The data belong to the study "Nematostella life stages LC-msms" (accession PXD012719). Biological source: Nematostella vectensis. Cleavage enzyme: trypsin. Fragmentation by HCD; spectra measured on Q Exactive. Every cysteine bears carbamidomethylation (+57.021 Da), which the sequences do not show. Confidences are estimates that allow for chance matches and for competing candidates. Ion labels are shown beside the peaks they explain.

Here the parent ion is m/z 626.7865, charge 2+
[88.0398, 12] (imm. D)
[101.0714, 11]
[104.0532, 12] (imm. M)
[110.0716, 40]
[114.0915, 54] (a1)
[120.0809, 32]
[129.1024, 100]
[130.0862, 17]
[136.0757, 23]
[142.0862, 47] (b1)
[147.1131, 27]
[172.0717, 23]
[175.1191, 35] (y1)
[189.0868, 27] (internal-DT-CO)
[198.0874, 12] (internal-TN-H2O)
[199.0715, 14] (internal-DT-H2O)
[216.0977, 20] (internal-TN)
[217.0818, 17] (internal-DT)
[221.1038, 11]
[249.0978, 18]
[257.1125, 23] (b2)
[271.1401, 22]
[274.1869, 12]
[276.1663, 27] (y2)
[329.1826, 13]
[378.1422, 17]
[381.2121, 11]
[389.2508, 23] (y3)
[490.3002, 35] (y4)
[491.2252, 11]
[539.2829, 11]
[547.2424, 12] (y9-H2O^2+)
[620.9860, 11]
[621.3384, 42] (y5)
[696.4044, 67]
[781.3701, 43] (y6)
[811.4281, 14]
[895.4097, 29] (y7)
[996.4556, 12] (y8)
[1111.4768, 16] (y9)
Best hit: [Acetyl]-VDTNCMTLTR
Confidence in the match: 0.99
Alternatives: none found
Molecular formula: C49H85N15O19S2; Precursor error: -0.2 ppm; Share of listed intensity explained: 51%; Backbone bonds with an ion: 9 of 9; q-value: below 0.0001; Species: Nematostella vectensis